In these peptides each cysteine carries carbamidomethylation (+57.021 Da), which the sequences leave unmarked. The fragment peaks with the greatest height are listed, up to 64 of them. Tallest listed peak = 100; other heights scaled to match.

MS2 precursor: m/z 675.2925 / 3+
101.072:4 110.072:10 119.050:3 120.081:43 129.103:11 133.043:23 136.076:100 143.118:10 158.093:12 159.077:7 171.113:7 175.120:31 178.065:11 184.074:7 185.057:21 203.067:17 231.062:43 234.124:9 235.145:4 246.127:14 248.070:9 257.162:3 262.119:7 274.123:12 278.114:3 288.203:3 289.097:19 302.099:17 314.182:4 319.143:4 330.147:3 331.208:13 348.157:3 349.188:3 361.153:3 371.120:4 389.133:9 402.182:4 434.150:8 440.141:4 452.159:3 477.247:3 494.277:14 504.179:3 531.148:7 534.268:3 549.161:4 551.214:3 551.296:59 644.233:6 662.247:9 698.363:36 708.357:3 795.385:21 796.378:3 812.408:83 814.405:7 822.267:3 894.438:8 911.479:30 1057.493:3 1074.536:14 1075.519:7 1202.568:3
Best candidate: DDASCLCQYVNFGYGVR, near certain, 99%
PTMs: only the fixed ones
Chemical formula: C86H126N24O29S2
Cleavages seen: 14 of 16
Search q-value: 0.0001
From protein: Anchored cell wall protein 6 (acw-6, Q1K5D9)
Protein positions: 47-63
Precursor neutral mass: 2022.856 Da
Order taken from the database: G15-V16
What each peak is: 175.120 [y(1)+], 331.208 [y(3)+], 494.277 [y(4)+], 551.296 [y(5)+], 698.363 [y(6)+], 812.408 [y(7)+], 911.479 [y(8)+], 1074.536 [y(9)+], 231.062 [b(2)+], 302.099 [b(3)+], 389.133 [b(4)+], 549.161 [b(5)+], 662.247 [b(6)+], 822.267 [b(7)+], 158.093 [y(1)-NH3+], 257.162 [y(2)-NH3+], 314.182 [y(3)-NH3+], 477.247 [y(4)-NH3+], 534.268 [y(5)-NH3+], 795.385 [y(7)-NH3+], 894.438 [y(8)-NH3+], 371.120 [b(4)-H2O+], 531.148 [b(5)-H2O+], 644.233 [b(6)-H2O+], 203.067 [a(2)+], 159.077 [int AS], 234.124 [int NF-CO], 246.127 [int CL-CO], 248.070 [int SC], 262.119 [int NF], 274.123 [int CL], 278.114 [int GYG], 289.097 [int CQ], 319.143 [int NFG], 361.153 [int SCL], 402.182 [int LCQ], 452.159 [int CQY], 101.072 [Q immonium], 120.081 [F immonium], 133.043 [C(cam) immonium], 136.076 [Y immonium]

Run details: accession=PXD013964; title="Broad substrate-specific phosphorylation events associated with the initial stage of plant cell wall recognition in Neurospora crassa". The sample was obtained from Neurospora crassa. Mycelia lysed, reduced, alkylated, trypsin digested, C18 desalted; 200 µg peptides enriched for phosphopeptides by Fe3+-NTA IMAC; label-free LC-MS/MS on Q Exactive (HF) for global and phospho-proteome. Conditions of this sample: strain: FGSC 2489; genotype: wild type; medium: Vogel's salts, pre-grown on 2% sucrose; treatment: D-xylose; dose: 2 mM; time: 2 minute. Proteolysis was carried out with trypsin.